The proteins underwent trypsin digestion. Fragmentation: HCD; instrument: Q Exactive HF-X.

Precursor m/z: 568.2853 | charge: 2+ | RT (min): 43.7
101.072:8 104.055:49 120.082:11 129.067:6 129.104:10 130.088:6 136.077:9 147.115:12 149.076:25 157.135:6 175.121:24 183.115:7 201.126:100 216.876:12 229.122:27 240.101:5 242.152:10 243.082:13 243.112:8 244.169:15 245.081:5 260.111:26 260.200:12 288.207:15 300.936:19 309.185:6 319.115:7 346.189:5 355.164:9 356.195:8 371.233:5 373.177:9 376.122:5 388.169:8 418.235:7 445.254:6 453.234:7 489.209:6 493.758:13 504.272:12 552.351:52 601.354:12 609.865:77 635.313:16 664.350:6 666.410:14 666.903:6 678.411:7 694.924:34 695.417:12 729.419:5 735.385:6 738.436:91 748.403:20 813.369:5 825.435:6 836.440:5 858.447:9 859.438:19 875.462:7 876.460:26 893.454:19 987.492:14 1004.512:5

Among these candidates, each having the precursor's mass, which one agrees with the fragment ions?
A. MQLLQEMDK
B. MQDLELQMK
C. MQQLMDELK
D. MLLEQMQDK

C fits best. The b and y ions that match come to 4 for A, 4 for B, 9 for C and 2 for D.

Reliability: very high, 99%
Ion assignments: 104.055 = imm(M); 260.111 = b2; 876.460 = y7; 748.403 = y6; 859.438 = y7-NH3; 635.313 = y5; 987.492 = y8-NH3; 493.758 = y8-H2O++; 243.082 = b2-NH3; 147.115 = y1; 260.200 = y2; 504.272 = y4; 129.104 = y1-H2O; 858.447 = y7-H2O; 101.072 = imm(Q); 388.169 = b3; 130.088 = y1-NH3; 489.209 = internal LMDE; 1004.512 = y8; 371.233 = y3-H2O; 376.122 = internal MDE